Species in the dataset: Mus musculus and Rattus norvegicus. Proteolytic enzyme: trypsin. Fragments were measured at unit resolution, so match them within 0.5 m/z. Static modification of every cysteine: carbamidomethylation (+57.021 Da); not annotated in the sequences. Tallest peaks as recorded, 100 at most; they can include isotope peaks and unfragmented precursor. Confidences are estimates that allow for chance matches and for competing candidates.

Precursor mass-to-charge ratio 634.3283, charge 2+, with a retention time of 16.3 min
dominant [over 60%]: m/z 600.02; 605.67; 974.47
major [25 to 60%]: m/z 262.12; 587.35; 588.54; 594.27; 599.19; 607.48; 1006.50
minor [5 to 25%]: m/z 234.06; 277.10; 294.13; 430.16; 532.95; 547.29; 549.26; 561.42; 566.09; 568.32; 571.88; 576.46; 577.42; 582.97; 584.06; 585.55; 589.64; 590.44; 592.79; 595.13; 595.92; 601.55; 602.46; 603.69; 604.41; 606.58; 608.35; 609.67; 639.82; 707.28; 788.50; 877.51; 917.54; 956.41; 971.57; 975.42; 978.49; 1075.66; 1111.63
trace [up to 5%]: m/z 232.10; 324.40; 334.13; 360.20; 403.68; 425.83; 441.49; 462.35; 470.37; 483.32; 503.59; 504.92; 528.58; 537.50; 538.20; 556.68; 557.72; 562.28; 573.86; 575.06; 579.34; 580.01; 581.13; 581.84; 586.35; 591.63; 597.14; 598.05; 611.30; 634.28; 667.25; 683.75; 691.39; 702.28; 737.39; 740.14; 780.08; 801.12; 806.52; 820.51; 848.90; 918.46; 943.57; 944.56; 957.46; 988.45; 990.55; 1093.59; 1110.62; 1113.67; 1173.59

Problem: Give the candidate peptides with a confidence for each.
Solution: HRGPLSASAESR
Reliability: firm, 99%
Alternatives: n/a

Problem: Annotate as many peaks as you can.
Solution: y2 at 262.12, b2-NH3 at 277.10, b2 at 294.13, b3-NH3 at 334.13, b4-H2O at 430.16, y4 at 462.35, y5 at 549.26, b5 at 561.42, b5 M+1 at 562.28, a7 at 691.39, b7-NH3 at 702.28, y7 at 707.28, b8-H2O at 788.50, b8 at 806.52, b9 at 877.51, y9 at 917.54, y9 M+1 at 918.46, y10-H2O at 956.41, y10 at 974.47, y10 M+1 at 975.42, a10 at 978.49, b10-H2O at 988.45, b10 at 1006.50, b11 at 1093.59